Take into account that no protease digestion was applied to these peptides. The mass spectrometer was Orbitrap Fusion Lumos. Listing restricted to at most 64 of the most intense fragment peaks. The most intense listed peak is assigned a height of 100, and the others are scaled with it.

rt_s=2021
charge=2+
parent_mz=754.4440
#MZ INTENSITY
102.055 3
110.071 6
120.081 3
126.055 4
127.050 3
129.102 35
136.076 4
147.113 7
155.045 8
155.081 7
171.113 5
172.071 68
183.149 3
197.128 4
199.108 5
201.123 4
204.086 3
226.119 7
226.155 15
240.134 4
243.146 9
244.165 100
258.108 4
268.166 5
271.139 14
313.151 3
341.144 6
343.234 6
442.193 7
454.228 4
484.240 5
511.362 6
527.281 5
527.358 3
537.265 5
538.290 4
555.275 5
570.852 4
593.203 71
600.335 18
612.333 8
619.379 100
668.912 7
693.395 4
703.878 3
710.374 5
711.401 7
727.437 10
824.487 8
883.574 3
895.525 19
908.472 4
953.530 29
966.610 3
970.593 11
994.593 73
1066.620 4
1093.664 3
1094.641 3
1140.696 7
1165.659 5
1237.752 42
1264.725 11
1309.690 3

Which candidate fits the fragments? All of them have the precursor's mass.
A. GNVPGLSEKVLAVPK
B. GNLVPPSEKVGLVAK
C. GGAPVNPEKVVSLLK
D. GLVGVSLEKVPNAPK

A
Totals of matched b and y ions: 14 for A, 3 for B, 1 for C and 4 for D.

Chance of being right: 99%
Fragment annotation: 102.055 = E immonium, 129.102 = y(1)-H2O, 147.113 = y(1), 155.045 = b(2)-NH3, 155.081 = int(PG), 171.113 = int(GL), 172.071 = b(2), 197.128 = int(VP), 201.123 = int(LS), 226.155 = y(2)-H2O, 243.146 = a(3), 244.165 = y(2), 268.166 = int(PGL), 271.139 = b(3), 343.234 = y(3), 484.240 = int(PGLSE), 527.358 = y(5), 570.852 = y(11)^2+, 612.333 = int(PGLSEK), 619.379 = y(12)^2+, 668.912 = y(13)^2+, 970.593 = y(9), 1140.696 = y(11), 1165.659 = b(12), 1237.752 = y(12), 1264.725 = b(13)